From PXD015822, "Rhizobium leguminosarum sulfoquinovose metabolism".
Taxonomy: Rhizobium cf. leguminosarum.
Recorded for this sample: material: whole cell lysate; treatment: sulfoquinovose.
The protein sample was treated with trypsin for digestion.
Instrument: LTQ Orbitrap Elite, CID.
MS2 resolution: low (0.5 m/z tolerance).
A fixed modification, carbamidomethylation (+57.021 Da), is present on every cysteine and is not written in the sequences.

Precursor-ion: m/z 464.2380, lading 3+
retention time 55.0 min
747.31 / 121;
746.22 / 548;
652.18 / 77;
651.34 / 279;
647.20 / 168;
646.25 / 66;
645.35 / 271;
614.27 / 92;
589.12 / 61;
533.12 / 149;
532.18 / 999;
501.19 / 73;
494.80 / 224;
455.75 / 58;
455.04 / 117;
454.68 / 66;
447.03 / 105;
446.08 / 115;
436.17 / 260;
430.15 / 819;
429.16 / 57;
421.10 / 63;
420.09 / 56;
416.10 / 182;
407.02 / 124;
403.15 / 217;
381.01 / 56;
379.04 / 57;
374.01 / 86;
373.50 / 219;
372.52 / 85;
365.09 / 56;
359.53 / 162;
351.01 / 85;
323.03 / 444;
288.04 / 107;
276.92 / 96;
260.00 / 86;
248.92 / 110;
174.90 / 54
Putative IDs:
#1 DRYPDVIEDIR (confident, 99%)
PTMs: none | Molecular formula: C60H95N17O21 | Monoisotopic mass: 1389.6888 Da | Mass error: +2.4 ppm | Matched intensity: 61% | Bonds covered: 5 of 10 | Measured neutral mass: 1389.692 Da | Stretches of unproven order: D1-D5, I7-E8
Annotation: 174.90: y1, 288.04: y2, 323.03: y5++, 372.52: y6++, 373.50: b6++, 403.15: y3, 430.15: y7++ or b7++, 494.80: b8++, 532.18: y4 or b4, 645.35: y5, 646.25: y5 iso1, 647.20: b5, 746.22: b6, 747.31: b6 iso1